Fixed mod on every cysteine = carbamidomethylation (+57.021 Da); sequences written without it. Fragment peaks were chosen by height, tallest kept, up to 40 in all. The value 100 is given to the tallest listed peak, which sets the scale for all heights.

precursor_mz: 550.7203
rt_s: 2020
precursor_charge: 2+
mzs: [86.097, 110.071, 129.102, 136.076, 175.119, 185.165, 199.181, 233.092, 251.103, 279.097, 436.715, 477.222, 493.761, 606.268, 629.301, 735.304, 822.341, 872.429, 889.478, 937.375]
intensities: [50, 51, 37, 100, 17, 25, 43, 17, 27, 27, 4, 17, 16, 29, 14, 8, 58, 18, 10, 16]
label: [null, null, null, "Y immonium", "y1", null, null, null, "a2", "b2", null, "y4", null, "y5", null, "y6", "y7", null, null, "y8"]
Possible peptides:
  YDSEEACAR | 0.99
Modifications: only the fixed ones
Error: +1.8 ppm
Share of listed intensity explained: 51%
Bonds covered: 6 of 8
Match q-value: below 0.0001
Protein match: Fis family transcriptional regulator (PP_3510, Q88H55)
Precursor neutral mass: 1099.426 Da
Order not shown by the fragments: A6-A8

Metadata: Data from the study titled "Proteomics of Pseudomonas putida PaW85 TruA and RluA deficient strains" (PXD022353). Origin (species): Pseudomonas putida KT2440. Sample conditions: strain: PaW85 (KT2440 isogenic); material: whole cells; genotype: rluA deletion; medium: M9 glucose + casamino acids; time: mid-log phase. Protease: trypsin. The mass spectrometer was LTQ Orbitrap XL.